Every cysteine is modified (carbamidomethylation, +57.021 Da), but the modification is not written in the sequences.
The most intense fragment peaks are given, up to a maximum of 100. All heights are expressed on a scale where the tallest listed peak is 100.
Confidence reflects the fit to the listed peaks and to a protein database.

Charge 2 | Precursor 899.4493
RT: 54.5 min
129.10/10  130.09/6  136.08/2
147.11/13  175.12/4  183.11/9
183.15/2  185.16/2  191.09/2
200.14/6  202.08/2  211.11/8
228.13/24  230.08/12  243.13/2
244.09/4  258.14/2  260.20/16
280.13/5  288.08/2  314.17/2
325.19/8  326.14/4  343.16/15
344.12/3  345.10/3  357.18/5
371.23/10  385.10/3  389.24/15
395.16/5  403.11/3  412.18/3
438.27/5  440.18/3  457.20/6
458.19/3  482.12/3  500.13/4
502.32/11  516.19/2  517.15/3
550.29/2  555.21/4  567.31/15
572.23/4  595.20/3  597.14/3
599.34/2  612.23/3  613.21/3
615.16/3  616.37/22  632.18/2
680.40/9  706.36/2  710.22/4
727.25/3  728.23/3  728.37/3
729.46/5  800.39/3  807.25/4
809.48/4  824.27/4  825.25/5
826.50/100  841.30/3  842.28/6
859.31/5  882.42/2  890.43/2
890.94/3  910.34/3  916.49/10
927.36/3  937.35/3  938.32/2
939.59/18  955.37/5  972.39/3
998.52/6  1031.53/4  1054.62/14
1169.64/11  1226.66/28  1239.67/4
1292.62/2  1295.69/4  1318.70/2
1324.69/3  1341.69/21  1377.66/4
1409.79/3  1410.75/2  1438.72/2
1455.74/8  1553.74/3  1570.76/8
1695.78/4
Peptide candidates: {"LNDNN(+0.98)GDDLPINLEIK": 0.98}
Formula: C76H124N20O30 | Theoretical neutral mass: 1796.8792 Da | Bonds covered: 14 of 15 | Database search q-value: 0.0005 | Protein: Photorhabdus luminescens subsp. laumondii TTO1 complete genome segment 2/17 (plu0372, Q7N9G4) | Residues: 83-98 | Order taken from the database: L1-N2
Explained peaks: 129.10 [y1-H2O], 130.09 [y1-NH3], 147.11 [y1], 200.14 [a2], 202.08 [int ND-CO], 211.11 [b2-NH3], 228.13 [b2], 230.08 [int ND], 243.13 [int LE], 260.20 [y2], 288.08 [int N(+0.98)GD], 325.19 [int PIN], 326.14 [b3-NH3], 343.16 [b3], 344.12 [int NDN], 345.10 [int DNN(+0.98)], 357.18 [int NLE], 371.23 [y3-H2O], 389.24 [y3], 403.11 [int N(+0.98)GDD], 438.27 [int LPIN], 440.18 [b4-NH3], 457.20 [b4], 502.32 [y4], 555.21 [b5-NH3], 567.31 [int PINLE], 572.23 [b5], 599.34 [y5-NH3], 612.23 [b6-NH3], 616.37 [y5], 680.40 [int PINLEI], 727.25 [b7-NH3], 728.37 [y13²⁺], 729.46 [y6], 809.48 [y7-NH3], 826.50 [y7], 841.30 [b8-H2O], 842.28 [b8-NH3], 859.31 [b8], 890.94 [precursor-NH3²⁺], 939.59 [y8], 955.37 [b9-NH3], 972.39 [b9], 1054.62 [y9], 1169.64 [y10], 1226.66 [y11], 1341.69 [y12], 1438.72 [y13-NH3], 1455.74 [y13], 1553.74 [y14-NH3], 1570.76 [y14]

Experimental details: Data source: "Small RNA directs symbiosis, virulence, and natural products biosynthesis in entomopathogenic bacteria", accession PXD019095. The analysed material came from Photorhabdus laumondii. Cleaved with trypsin. Analysis was carried out on Q Exactive.